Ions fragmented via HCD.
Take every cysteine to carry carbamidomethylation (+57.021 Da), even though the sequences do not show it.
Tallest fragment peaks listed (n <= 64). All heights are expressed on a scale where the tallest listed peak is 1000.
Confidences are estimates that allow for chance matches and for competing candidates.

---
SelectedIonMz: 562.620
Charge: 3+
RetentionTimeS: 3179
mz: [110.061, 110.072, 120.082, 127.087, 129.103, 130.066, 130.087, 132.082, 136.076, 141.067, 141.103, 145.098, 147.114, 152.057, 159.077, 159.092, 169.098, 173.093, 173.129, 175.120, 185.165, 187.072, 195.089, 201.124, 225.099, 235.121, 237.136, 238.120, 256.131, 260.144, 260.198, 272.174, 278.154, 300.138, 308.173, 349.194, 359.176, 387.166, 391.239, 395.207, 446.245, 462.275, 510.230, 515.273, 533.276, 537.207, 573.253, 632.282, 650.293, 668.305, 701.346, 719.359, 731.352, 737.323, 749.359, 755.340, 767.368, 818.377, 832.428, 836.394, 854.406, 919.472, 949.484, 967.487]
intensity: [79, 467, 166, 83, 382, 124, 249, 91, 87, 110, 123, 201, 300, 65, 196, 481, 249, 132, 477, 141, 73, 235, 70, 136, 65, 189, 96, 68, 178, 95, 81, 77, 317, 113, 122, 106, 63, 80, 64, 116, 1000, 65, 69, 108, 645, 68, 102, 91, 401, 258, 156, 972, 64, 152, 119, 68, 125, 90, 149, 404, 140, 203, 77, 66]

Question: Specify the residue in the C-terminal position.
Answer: Lysine, K.

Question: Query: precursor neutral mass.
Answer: 1684.838 Da. Working: subtract the proton mass 1.00728 from the m/z, then multiply by 3.

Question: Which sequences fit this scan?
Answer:
1) LGHSN[Deamidated]GTVSLWSPAMK [very strong, 99%]

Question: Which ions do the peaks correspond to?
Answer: 110.072 imm H, 129.103 y1-H2O+, 130.087 y1-NH3+, 141.067 internal-GT-H2O, 141.103 internal-PA-CO, 147.114 y1+, 159.077 internal-GT, 159.092 imm W, 169.098 internal-PA, 173.129 internal-TV-CO, 195.089 internal-GH, 201.124 internal-TV, 225.099 internal-HS, 238.120 internal-SPA-H2O, 256.131 internal-SPA, 260.144 y2-H2O+, 278.154 y2+, 300.138 internal-PAM, 308.173 b3+, 349.194 y3+, 395.207 b4+, 446.245 y4+, 510.230 b5+, 515.273 y5-H2O+, 533.276 y5+, 650.293 b7-H2O+, 668.305 b7+, 701.346 y6-H2O+, 719.359 y6+, 749.359 b8-H2O+, 767.368 b8+, 832.428 y7+, 836.394 b9-H2O+, 854.406 b9+, 919.472 y8+, 949.484 b10-H2O+, 967.487 b10+

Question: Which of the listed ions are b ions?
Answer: b3, b4, b5, b7, b8, b9 and b10.

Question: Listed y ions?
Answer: y1, y2, y3, y4, y5, y6, y7 and y8.